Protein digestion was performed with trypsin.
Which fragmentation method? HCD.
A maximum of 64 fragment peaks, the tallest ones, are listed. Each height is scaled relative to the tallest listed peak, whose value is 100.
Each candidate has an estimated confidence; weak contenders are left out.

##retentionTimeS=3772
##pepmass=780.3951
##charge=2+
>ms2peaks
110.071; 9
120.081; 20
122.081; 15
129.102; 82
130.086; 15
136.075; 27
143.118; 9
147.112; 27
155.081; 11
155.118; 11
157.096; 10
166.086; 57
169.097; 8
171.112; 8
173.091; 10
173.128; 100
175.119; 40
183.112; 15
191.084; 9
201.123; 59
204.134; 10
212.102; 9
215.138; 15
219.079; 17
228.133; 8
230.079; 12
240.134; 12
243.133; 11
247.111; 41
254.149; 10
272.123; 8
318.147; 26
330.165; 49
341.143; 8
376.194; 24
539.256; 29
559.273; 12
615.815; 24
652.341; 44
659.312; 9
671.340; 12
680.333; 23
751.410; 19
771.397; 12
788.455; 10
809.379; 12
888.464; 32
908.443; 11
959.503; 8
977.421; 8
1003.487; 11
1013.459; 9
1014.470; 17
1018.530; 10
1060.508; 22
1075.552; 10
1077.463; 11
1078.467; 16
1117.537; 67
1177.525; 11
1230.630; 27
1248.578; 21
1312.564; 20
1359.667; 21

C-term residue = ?
It is arginine (R).

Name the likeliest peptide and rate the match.
SIELGGDHVLYSNR
Est. probability: 0.99

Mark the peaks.
110.071 -> imm. H; 136.075 -> imm. Y; 143.118 -> internal LG-CO; 171.112 -> internal LG; 173.128 -> a2; 175.119 -> y1; 183.112 -> b2-H2O; 201.123 -> b2; 215.138 -> internal IE-CO; 228.133 -> internal LGG; 230.079 -> internal GGD; 243.133 -> internal IE; 330.165 -> b3; 376.194 -> y3; 539.256 -> y4; 559.273 -> y10(2+); 615.815 -> y11(2+); 652.341 -> y5; 680.333 -> y12(2+); 751.410 -> y6; 809.379 -> b8; 888.464 -> y7; 908.443 -> b9; 1003.487 -> y8; 1060.508 -> y9; 1117.537 -> y10; 1230.630 -> y11; 1359.667 -> y12